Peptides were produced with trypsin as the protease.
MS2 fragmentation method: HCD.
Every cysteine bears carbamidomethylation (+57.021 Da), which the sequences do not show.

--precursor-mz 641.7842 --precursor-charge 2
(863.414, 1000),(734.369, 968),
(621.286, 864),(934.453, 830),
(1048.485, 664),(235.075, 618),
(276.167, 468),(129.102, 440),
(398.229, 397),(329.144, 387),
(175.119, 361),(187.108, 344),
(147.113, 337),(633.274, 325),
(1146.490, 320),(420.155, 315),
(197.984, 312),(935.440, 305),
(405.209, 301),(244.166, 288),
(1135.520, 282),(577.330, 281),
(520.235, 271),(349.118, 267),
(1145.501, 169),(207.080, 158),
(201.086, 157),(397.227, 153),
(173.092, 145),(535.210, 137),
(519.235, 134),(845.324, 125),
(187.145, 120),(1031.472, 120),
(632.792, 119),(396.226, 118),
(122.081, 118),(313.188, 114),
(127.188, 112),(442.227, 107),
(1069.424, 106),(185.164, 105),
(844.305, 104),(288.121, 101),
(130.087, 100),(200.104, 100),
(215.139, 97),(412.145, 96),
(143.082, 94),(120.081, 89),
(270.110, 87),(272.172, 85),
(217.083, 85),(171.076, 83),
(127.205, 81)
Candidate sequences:
1) M[Oxidation]SNAELTDETR (99%)
Formula: C49H83N15O23S
Calculated mass: 1281.5507 Da
Mass error: +2.5 ppm
Share of listed intensity explained: 59%
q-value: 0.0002
Neutral mass: 1281.554 Da
Identified fragments: b2-CH4SO 171.076; int. AE-CO 173.092; y1 175.119; int. LT-CO 187.145; int. AE 201.086; a2 207.080; int. LT 215.139; int. TD 217.083; b2 235.075; y2 276.167; b3 349.118; y3 405.209; b4 420.155; y4 520.235; y5 621.286; precursor-NH3++ 633.274; y6 734.369; y7 863.414; y8 934.453; y9-NH3 1031.472; y9 1048.485; y10 1135.520